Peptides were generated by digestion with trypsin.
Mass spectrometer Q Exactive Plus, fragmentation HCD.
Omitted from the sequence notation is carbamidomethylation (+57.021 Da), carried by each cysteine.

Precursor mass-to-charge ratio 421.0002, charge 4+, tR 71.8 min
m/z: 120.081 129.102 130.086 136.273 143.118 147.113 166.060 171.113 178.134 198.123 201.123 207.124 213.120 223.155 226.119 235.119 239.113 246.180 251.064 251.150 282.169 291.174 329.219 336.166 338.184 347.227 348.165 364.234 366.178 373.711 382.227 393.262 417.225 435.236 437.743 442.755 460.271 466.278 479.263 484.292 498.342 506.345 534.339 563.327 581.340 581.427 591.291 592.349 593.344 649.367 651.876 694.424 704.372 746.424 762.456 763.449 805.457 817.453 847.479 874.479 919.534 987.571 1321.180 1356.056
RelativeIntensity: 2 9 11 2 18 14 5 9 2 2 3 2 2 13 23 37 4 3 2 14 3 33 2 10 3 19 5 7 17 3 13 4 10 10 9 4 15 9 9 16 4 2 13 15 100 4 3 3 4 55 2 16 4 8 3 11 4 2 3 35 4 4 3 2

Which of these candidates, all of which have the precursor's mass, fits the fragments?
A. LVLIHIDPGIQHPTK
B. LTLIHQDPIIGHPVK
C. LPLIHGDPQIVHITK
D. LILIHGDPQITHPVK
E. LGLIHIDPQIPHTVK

E

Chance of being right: 99%
Interpreted peaks:
129.102  y1-18
130.086  y1-17
143.118  a2
147.113  y1
171.113  b2
198.123  int. PQ-28
201.123  int. TV
207.124  int. PH-28
223.155  int. IH-28
226.119  int. PQ
235.119  int. PH
239.113  int. HT
246.180  y2
251.150  int. IH
282.169  y5-18^2
291.174  y5^2
329.219  y3-18
336.166  int. PHT
338.184  int. HTV
347.227  y3
364.234  int. LIH
366.178  int. HID
435.236  int. PHTV
460.271  y8^2
466.278  y4-18
479.263  int. IHID
484.292  y4
506.345  a5
534.339  b5
563.327  y5-18
581.340  y5
694.424  y6
762.456  b7
805.457  y7-17
919.534  y8